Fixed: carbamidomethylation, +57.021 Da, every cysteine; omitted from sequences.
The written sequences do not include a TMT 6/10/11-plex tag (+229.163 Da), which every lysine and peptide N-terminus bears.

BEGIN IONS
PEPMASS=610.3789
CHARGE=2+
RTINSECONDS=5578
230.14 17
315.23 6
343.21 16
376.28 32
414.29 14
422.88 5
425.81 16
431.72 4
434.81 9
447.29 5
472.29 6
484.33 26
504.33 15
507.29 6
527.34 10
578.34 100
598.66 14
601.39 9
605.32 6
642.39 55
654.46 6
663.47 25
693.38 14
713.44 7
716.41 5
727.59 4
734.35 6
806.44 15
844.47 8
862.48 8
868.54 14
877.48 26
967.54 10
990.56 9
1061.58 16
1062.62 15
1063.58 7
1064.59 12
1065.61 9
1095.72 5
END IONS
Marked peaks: 578.34 y3; 642.39 b4; 376.28 y1; 877.48 y6; 343.21 b1; 806.44 y5; 414.29 b2; 693.38 y4; 527.34 b3; 601.39 parent-H2O++; 844.47 b6; 713.44 b5; 507.29 y2; 315.23 a1
Peptide: LALDAMK
Estimated confidence: 0.99
Error: +1.7 ppm
Share of listed intensity explained: 54%
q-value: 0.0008
Source protein: Guanine nucleotide exchange factor VAV3 (VAV3, Q9UKW4)
Protein positions: 356-362
Protein's organism: Homo sapiens
Residues whose order the peaks leave open: none

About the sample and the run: The sample is from Homo sapiens. Conditions of this sample: run type: fraction series; strain: Jurkat; material: cells; health: T-cell acute lymphoblastic leukemia cell line; time: 4 hours; tmt channels: vehicle (DMSO) x3, ALV1 1 µM, ALV2 1 µM; fraction: 6. Cleavage enzyme: trypsin. How were the spectra acquired? On Orbitrap Fusion Lumos, using CID. Expect fragment mass errors of up to 0.5 m/z.